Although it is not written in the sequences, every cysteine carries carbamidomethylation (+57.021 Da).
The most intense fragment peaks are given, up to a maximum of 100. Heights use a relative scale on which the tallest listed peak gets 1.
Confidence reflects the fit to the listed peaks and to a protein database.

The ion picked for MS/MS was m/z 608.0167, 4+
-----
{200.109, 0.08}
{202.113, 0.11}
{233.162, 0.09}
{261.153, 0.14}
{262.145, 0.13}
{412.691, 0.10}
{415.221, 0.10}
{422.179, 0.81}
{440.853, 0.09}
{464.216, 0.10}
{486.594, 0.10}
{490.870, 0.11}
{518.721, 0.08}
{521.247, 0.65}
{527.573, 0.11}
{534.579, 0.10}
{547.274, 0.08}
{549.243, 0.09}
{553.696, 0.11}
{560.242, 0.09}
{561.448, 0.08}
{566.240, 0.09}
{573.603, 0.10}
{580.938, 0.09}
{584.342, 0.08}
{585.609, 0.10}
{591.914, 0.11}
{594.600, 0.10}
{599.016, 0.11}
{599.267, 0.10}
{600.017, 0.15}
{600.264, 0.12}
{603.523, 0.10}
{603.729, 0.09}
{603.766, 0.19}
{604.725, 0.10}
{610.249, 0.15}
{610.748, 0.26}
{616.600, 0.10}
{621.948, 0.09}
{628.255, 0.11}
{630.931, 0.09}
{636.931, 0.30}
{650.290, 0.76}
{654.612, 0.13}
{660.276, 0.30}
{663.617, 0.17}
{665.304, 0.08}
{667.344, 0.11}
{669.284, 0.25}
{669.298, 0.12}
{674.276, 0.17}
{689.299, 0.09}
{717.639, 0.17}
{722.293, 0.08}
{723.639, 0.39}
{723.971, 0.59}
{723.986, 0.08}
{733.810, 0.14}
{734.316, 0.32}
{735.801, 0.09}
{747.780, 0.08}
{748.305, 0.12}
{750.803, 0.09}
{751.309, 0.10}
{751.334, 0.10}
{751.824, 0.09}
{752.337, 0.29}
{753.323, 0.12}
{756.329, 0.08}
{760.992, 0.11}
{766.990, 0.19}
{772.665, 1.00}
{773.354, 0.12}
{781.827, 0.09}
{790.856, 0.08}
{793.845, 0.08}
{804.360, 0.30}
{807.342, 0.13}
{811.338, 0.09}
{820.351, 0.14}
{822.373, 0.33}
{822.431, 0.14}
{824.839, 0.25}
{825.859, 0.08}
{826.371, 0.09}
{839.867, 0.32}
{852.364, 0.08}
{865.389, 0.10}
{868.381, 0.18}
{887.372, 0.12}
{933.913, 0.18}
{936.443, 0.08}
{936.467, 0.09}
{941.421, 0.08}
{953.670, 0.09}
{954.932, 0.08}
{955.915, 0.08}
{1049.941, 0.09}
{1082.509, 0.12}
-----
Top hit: IFYPHNFFDQFLATEVCSR with a calcium ion in place of two protons (+37.947 Da) (unlocalised), 90%
Source protein: Gastric triacylglycerol lipase (LIPF, P07098)
Location: 230-248
Organism: Homo sapiens
Precursor neutral mass: 2428.038 Da
Peak annotations:
233.16  a2
261.15  b2
262.15  y2
422.18  y3
521.25  y4
603.52  prec-H2O++++
603.77  prec-NH3++++
610.25  b9++
636.93  y15+++
650.29  y5
669.28  y16+++
674.28  b10++
723.64  y17+++
723.97  y17+++ isotope
734.32  y6-NH3
751.33  y6
772.67  y18+++
804.36  b12++
820.35  y13-H2O++
822.37  y7
839.87  b13++
954.93  b15++
1082.51  y9

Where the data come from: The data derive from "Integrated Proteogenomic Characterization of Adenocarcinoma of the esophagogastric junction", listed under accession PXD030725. Source organism: Homo sapiens. Tissue ground under liquid nitrogen, lysed, TCA precipitated, trypsin digested; phosphopeptides enriched by IMAC; nanoElute reversed-phase gradient, timsTOF Pro in PASEF mode. Recorded for this sample: material: esophagogastric junction tissue. The proteins underwent trypsin digestion.